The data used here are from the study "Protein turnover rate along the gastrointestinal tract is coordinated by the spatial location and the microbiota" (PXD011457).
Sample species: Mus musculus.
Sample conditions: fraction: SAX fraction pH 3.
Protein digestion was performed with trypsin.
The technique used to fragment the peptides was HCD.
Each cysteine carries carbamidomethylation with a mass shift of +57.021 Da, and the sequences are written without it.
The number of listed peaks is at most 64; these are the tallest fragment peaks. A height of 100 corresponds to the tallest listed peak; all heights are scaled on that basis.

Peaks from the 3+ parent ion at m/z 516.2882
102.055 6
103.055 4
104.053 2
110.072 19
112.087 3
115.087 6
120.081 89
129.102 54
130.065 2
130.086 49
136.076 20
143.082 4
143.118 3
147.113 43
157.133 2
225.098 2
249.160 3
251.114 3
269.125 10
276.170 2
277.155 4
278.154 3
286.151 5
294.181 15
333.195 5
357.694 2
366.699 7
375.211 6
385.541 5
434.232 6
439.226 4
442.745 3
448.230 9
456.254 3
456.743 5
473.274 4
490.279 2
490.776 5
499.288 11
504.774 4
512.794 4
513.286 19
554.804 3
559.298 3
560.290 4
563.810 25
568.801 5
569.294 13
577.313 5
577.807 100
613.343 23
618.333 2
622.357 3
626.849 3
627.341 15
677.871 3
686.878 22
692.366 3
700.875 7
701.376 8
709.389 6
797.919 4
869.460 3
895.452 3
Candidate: ERIGHRYIEVFK 99%
Formula: C71H111N21O18
Theoretical neutral mass: 1545.8416 Da
Error: +0.8 ppm
Backbone bonds with an ion: 9 of 11
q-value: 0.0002
Taxon: Mus musculus
Annotation:
102.055 6 a(1)
103.055 4 n/a
104.053 2 n/a
110.072 19 Imm-H
112.087 3 Imm-R-NH3
115.087 6 n/a
120.081 89 Imm-F
129.102 54 y(1)-H2O
130.065 2 n/a
130.086 49 y(1)-NH3
136.076 20 Imm-Y
143.082 4 n/a
143.118 3 n/a
147.113 43 y(1)
157.133 2 n/a
225.098 2 n/a
249.160 3 n/a
251.114 3 n/a
269.125 10 b(2)-NH3
276.170 2 y(2)-H2O
277.155 4 y(2)-NH3
278.154 3 n/a
286.151 5 b(2)
294.181 15 y(2)
333.195 5 n/a
357.694 2 n/a
366.699 7 b(6)-NH3^2
375.211 6 b(6)^2
385.541 5 n/a
434.232 6 n/a
439.226 4 b(4)-NH3
442.745 3 n/a
448.230 9 b(7)-NH3^2
456.254 3 b(4)
456.743 5 b(7)^2
473.274 4 y(11)^3
490.279 2 n/a
490.776 5 n/a
499.288 11 n/a
504.774 4 b(8)-NH3^2
512.794 4 n/a
513.286 19 b(8)^2
554.804 3 n/a
559.298 3 n/a
560.290 4 n/a
563.810 25 n/a
568.801 5 b(9)-H2O^2
569.294 13 b(9)-NH3^2
577.313 5 n/a
577.807 100 b(9)^2
613.343 23 n/a
618.333 2 b(10)-H2O^2
622.357 3 y(10)-H2O^2
626.849 3 n/a
627.341 15 b(10)^2
677.871 3 n/a
686.878 22 n/a
692.366 3 b(11)-NH3^2
700.875 7 b(11)^2
701.376 8 b(11)^2 iso1
709.389 6 n/a
797.919 4 n/a
869.460 3 n/a
895.452 3 b(7)-NH3